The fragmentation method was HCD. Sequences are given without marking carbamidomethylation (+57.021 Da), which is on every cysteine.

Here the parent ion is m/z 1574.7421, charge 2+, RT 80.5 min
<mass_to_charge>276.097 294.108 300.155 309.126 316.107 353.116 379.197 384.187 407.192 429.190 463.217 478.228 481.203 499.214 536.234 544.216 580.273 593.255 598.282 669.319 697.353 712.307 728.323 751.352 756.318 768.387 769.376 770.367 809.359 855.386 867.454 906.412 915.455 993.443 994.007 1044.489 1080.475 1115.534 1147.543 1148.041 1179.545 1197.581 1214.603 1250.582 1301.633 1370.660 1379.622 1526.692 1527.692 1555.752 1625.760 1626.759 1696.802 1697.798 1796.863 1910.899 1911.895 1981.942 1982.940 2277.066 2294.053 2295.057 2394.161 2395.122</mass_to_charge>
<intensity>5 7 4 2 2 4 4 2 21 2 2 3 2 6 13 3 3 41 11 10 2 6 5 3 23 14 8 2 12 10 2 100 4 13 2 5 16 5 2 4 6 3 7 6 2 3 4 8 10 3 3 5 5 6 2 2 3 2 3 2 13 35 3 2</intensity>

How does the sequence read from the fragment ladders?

The precursor at m/z 1574.7421 with charge 2+ has a neutral mass of 3147.470 Da.

Beginning at water plus a proton (19.018), read the y ions from the C-terminus:
y2 316.107: +297.089 = possibly C(+57.02) + H
y3 429.190: +113.083 = L/I
y4 544.216: +115.026 = D
y6 712.307: +168.091 = possibly A + P
y7 809.359: +97.052 = P
y8 906.412: +97.053 = P
y9 993.443: +87.031 = S
y10 1080.475: +87.032 = S
y11 1179.545: +99.070 = V
y12 1250.582: +71.037 = A
y13 1379.622: +129.040 = E
y14 1526.692: +147.070 = F
y15 1625.760: +99.068 = V
y16 1696.802: +71.042 = A
y18 1910.899: +214.097 = possibly D + V
y19 1981.942: +71.043 = A
Final y -> MH+: 1166.53 = an unresolved gap

The b ions, taken from the N-terminus, build up from a proton (1.007):
b 294.108: +293.101 = an unresolved gap
b 407.192: +113.084 = L/I
b 536.234: +129.042 = E
b 593.255: +57.021 = G
b 756.318: +163.063 = Y
b 855.386: +99.068 = V

Joining the ladders at b 855.386 and y 1981.942: 312.16 = an unresolved gap

From these steps alone: (293.101 Da)LEGYV(312.16 Da)A(214.097 Da)AVFEAVSSPP(168.091 Da)DL(297.089 Da). Read L as L or I.

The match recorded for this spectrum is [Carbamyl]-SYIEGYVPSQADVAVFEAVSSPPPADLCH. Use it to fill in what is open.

293.101 = [Carbamyl]-SY (calculated 293.101)
312.16 = PSQ (calculated 312.143)
214.097 = DV (calculated 214.095)
168.091 = PA (calculated 168.090)
297.089 = C[Carbamidomethyl]H (calculated 297.090)
Calculated mass 3147.450 Da; observed 3147.470 Da.

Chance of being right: 99%
Ion assignments:
276.10 → b(2)-H2O
294.11 → b(2)
300.16 → int(IEG)
316.11 → y(2)
379.20 → a(3)
384.19 → int(PSQA)
407.19 → b(3)
429.19 → y(3)
463.22 → int(YIEG)
478.23 → int(PPPAD)
499.21 → int(PSQAD)
536.23 → b(4)
544.22 → y(4)
593.26 → b(5)
598.28 → int(PSQADV)
712.31 → y(6)
728.32 → a(6)
756.32 → b(6)
809.36 → y(7)
855.39 → b(7)
906.41 → y(8)
993.44 → y(9)
1080.48 → y(10)
1147.54 → y(22)++
1148.04 → y(22)++ isotope
1179.55 → y(11)
1250.58 → y(12)
1379.62 → y(13)
1526.69 → y(14)
1527.69 → y(14) isotope
1625.76 → y(15)
1626.76 → y(15) isotope
1696.80 → y(16)
1697.80 → y(16) isotope
1910.90 → y(18)
1911.90 → y(18) isotope
1981.94 → y(19)
1982.94 → y(19) isotope
2294.05 → y(22)
2295.06 → y(22) isotope